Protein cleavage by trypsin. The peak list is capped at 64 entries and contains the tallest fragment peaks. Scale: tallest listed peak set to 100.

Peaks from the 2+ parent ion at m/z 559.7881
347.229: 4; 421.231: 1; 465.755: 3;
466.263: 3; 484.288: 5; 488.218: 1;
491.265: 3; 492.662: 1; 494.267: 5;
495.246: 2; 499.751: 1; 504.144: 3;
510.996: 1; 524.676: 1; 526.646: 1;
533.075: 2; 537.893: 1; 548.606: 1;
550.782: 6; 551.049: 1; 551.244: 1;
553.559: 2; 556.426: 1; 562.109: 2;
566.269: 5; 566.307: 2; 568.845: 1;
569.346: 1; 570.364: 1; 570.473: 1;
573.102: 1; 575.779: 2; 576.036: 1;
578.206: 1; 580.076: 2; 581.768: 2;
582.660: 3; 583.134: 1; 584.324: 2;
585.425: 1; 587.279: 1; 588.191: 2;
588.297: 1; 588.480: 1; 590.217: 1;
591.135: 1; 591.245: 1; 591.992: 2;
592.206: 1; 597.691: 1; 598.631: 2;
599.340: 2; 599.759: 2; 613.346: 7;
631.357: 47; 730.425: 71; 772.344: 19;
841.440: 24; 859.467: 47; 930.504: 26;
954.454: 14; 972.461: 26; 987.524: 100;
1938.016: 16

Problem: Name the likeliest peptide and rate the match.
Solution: MGAEVFHSLK
Assignment confidence: 99%
Lower-ranked matches: none

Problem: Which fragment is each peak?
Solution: 347.23: y3 +SLK, 484.29: y4 +H, 631.36: y5 +F, 730.43: y6 +V, 859.47: y7 +E, 930.50: y8 +A, 465.76: y8 2+, 987.52: y9 +G, 494.27: y9 2+, 488.22: b5, 772.34: b7 +FH, 972.46: b9 +SL, 613.35: y5-H2O, 421.23: y7-H2O 2+, 954.45: b9-H2O, 550.78: precursor-H2O 2+

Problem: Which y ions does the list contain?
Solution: y3, y4, y5, y6, y7, y8 and y9.